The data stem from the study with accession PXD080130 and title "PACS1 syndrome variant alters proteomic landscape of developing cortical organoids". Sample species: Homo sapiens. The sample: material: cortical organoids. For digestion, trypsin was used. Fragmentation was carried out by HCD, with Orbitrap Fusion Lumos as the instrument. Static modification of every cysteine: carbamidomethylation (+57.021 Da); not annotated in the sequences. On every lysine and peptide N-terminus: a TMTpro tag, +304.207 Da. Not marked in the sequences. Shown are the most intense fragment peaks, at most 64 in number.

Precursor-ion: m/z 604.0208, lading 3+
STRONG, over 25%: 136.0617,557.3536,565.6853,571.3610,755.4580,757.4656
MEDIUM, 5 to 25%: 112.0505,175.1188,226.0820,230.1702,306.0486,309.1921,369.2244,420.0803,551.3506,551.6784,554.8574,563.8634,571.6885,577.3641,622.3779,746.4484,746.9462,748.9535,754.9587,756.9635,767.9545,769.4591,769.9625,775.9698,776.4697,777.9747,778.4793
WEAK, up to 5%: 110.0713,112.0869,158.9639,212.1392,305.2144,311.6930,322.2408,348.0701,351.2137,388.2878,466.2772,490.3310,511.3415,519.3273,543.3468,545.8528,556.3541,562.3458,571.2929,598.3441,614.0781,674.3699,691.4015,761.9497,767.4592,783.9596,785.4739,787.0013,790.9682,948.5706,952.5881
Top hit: QKRS(+79.97)PRPPR
Estimated probability: 90%
Other candidates: none in contention
Mods: phosphorylation on S4 | Theoretical neutral mass: 1809.0384 Da | Error: +1.2 ppm | Intensity explained: 15% | Bond coverage: 4 of 8 | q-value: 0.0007 | Precursor neutral mass: 1809.041 Da | Stretches of unproven order: Q1-R3, P5-R6
Explained peaks:
175.12 → y1
369.22 → y3
622.38 → y5
311.69 → y5(2+)
511.34 → b3(2+)
351.21 → y3-H2O
691.40 → y6-H3PO4
545.85 → b4-H3PO4(2+)
571.36 → parent-H3PO4(3+)
598.34 → parent-NH3(3+)
112.09 → imm. R-NH3
305.21 → intact tag